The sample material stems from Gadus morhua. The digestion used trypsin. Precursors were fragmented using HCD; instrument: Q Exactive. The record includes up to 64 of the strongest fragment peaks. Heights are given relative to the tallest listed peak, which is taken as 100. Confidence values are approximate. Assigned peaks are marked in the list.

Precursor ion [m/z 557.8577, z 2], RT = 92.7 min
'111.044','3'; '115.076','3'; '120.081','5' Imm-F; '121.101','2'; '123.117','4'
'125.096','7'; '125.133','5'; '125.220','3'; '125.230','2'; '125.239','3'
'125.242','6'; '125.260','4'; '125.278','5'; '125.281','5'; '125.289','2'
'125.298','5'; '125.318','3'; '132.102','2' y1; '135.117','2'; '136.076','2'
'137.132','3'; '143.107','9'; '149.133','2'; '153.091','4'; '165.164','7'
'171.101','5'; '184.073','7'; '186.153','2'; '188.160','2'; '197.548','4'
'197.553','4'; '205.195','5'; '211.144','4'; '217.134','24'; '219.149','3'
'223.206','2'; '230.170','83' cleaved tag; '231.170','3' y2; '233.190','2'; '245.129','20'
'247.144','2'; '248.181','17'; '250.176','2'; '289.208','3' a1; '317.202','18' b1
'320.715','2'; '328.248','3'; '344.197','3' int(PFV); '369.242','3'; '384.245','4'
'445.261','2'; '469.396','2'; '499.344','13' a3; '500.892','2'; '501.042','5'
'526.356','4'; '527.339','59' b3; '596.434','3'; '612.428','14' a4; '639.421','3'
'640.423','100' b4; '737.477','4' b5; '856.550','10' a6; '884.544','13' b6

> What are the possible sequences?
(+229.16)-SPILPFVL
Assignment confidence: 0.98

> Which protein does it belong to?
Trans-2,3-enoyl-CoA reductase b (A0A8C5AY48), residues 333 to 340; it is shared, with other genes numbering 4.

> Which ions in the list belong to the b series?
b1, b3, b4, b5 and b6.

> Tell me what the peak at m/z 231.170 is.
m/z 231.170: y2, the last 2 residues (VL), charge 1+.